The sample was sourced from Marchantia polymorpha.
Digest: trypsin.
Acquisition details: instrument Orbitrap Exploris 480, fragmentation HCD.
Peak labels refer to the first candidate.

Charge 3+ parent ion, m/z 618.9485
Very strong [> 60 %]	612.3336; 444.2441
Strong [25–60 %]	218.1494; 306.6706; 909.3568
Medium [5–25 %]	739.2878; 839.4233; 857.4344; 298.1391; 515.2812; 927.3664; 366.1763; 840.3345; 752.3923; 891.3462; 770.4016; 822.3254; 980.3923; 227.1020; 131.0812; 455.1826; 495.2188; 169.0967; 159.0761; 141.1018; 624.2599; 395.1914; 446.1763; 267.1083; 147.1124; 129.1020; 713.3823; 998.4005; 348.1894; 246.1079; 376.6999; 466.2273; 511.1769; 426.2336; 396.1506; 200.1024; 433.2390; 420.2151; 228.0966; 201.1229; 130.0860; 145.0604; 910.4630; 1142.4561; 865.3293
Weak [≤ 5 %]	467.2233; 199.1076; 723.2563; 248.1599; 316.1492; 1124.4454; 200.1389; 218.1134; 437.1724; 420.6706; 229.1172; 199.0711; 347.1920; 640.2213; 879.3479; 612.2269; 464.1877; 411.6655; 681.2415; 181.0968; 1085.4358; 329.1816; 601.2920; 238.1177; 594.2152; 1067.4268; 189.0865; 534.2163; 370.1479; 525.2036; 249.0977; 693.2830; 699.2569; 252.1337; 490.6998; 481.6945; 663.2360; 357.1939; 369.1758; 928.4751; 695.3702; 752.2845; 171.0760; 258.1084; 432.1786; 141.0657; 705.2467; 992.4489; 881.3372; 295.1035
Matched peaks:
m/z 129.1020: y1-H2O
m/z 130.0860: y1-NH3
m/z 131.0812: internal SA-CO
m/z 141.0657: internal SA-H2O
m/z 141.1018: internal PA-CO
m/z 145.0604: internal SG
m/z 147.1124: y1
m/z 159.0761: internal SA
m/z 169.0967: internal PA
m/z 171.0760: internal TS-H2O
m/z 181.0968: internal TP-H2O
m/z 189.0865: internal TS
m/z 199.1076: internal TP
m/z 200.1389: y2-H2O
m/z 201.1229: a2
m/z 218.1494: y2
m/z 227.1020: internal PE
m/z 228.0966: internal SAS-H2O
m/z 229.1172: b2
m/z 246.1079: internal SAS
m/z 249.0977: internal EH-H2O
m/z 267.1083: internal EH
m/z 298.1391: internal APE
m/z 306.6706: y6++
m/z 329.1816: y3-H2O
m/z 347.1920: y3
m/z 348.1894: y7-H2O++
m/z 357.1939: y7++
m/z 366.1763: b3
m/z 369.1758: internal APEA
m/z 370.1479: b6++
m/z 376.6999: y8-H2O++
m/z 395.1914: internal PAPE
m/z 396.1506: internal EHE
m/z 411.6655: b7-H2O++
m/z 420.2151: y9-H2O++
m/z 420.6706: b7++
m/z 426.2336: y4-H2O
m/z 444.2441: y4
m/z 455.1826: b8-H2O++
m/z 464.1877: b8++
m/z 466.2273: internal PAPEA
m/z 467.2233: a4
m/z 490.6998: b9-H2O++
m/z 495.2188: b4
m/z 511.1769: internal HEED
m/z 515.2812: y5
m/z 534.2163: b10-H2O++
m/z 612.3336: y6
m/z 624.2599: b5
m/z 695.3702: y7-H2O
m/z 713.3823: y7
m/z 739.2878: b6
m/z 752.3923: y8-H2O
m/z 770.4016: y8
m/z 822.3254: b7-H2O
m/z 839.4233: y9-H2O
m/z 840.3345: b7
m/z 857.4344: y9
m/z 909.3568: b8-H2O
m/z 910.4630: y10-H2O
m/z 927.3664: b8
m/z 928.4751: y10
m/z 980.3923: b9-H2O
m/z 998.4005: b9
m/z 1067.4268: b10-H2O
m/z 1085.4358: b10
m/z 1124.4454: b11-H2O
m/z 1142.4561: b11
Shortlist:
  VEHEEDTSASGTPAPEAK	99%
Modified residues: none
Elemental formula: C76H119N21O33
Calculated monoisotopic mass: 1853.8279 Da
Precursor mass error: -2.3 ppm
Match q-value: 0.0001
Neutral mass: 1853.824 Da
Order not shown by the fragments: V1-E2